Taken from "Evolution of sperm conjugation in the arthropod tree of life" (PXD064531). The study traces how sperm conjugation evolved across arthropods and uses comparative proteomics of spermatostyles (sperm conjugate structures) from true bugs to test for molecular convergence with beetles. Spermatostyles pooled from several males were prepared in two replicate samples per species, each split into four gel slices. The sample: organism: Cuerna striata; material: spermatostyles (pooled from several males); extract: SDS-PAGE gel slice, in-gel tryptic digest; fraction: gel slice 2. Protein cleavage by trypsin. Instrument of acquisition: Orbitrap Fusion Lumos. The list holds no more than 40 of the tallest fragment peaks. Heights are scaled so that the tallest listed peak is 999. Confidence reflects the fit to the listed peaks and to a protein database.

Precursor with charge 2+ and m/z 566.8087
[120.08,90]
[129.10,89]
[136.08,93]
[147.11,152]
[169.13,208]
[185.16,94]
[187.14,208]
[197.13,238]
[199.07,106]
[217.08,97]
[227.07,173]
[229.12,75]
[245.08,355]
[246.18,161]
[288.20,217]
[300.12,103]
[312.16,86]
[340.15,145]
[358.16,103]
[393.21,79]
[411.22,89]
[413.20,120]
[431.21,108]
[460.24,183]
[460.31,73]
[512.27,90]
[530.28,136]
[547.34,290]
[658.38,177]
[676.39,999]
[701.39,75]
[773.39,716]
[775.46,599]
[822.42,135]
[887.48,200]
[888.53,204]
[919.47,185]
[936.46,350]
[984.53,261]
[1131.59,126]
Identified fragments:
* 147.11 = y1
* 246.18 = y2
* 460.31 = y4
* 547.34 = y5
* 676.39 = y6
* 775.46 = y7
* 245.08 = b2
* 358.16 = b3
* 129.10 = y1-H2O
* 658.38 = y6-H2O
* 227.07 = b2-H2O
* 340.15 = b3-H2O
* 217.08 = a2
* 229.12 = DL internal
* 431.21 = ESTL internal
Ranked matches:
- EDLVESTLVK (99%)
Chemical formula: C49H85N11O19
Intensity explained: 45%
Cleavages seen: 7 of 9
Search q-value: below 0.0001
Protein: SAM-dependent MTase RsmB/NOP-type domain-containing protein (g.38888, A0A1B6ENU2)
Protein positions: 269-278
Observed mass: 1131.603 Da
Order taken from the database: E1-D2, T7-L8